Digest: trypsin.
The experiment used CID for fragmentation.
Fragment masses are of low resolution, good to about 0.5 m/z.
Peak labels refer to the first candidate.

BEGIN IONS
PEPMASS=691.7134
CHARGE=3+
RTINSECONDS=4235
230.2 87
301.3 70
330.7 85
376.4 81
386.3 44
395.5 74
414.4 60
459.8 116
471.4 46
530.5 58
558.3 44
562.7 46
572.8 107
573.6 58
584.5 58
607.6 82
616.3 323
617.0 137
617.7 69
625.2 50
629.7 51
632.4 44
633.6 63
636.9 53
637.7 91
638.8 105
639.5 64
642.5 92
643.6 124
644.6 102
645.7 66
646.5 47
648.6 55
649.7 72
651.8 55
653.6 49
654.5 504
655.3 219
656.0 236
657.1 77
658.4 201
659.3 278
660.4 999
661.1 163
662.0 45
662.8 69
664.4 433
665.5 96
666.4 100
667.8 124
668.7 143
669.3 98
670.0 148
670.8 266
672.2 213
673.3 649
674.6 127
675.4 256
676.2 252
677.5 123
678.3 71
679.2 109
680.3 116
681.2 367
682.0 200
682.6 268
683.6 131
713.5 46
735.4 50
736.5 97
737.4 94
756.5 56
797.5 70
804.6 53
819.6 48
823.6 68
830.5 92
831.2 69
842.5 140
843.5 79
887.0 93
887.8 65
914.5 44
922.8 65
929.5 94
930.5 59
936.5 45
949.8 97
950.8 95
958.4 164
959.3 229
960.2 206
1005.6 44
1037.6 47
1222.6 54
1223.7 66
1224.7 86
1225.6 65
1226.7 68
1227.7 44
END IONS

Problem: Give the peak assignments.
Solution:
301.3: b1
330.7: y4++
386.3: a2
414.4: b2
459.8: y6++
471.4: b3
572.8: y8++
584.5: b4
616.3: y9++
642.5: y4-H2O
660.4: y4
681.2: y10++
713.5: b5
830.5: y13++
842.5: b6
843.5: b6 isotope
887.0: y14++
914.5: b13++
929.5: b7
930.5: b7 isotope

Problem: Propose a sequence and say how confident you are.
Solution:
1. [TMT6plex]-ALGLEESPEEEGK[TMT6plex]AR (near certain)